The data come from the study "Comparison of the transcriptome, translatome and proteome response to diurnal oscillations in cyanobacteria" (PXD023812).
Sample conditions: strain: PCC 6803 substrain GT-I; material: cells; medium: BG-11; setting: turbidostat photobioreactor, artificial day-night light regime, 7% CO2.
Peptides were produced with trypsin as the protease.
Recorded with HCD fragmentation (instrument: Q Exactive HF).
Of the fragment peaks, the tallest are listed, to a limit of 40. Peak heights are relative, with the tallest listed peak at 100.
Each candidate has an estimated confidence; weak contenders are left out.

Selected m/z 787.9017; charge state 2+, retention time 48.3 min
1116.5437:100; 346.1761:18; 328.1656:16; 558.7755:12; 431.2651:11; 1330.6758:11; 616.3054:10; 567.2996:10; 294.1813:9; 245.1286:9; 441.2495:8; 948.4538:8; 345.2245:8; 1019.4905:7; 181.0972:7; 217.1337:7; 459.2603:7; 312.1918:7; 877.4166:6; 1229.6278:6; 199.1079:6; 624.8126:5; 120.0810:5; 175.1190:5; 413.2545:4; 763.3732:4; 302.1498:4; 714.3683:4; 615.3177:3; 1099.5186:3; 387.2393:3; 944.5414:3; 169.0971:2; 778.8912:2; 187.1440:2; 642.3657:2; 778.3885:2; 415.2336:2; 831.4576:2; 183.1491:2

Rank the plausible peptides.
FPTLPAANFPNTER
Estimated probability: 0.99

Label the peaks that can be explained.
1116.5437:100 y10; 346.1761:18 b3; 328.1656:16 b3-H2O; 558.7755:12 y10²⁺; 431.2651:11 a4; 1330.6758:11 y12; 616.3054:10 y5; 567.2996:10 ?; 294.1813:9 internal-PTL-H2O; 245.1286:9 b2; 441.2495:8 b4-H2O; 948.4538:8 y8; 345.2245:8 ?; 1019.4905:7 y9; 181.0972:7 internal-PT-H2O; 217.1337:7 a2; 459.2603:7 b4; 312.1918:7 internal-PTL; 877.4166:6 y7; 1229.6278:6 y11; 199.1079:6 internal-PT; 624.8126:5 ?; 120.0810:5 F immonium; 175.1190:5 y1; 413.2545:4 ?; 763.3732:4 y6; 302.1498:4 ?; 714.3683:4 y13²⁺; 615.3177:3 y11²⁺; 1099.5186:3 y10-NH3; 387.2393:3 ?; 944.5414:3 ?; 169.0971:2 internal-PA; 778.8912:2 prec-H2O²⁺; 187.1440:2 ?; 642.3657:2 ?; 778.3885:2 ?; 415.2336:2 ?; 831.4576:2 ?; 183.1491:2 ?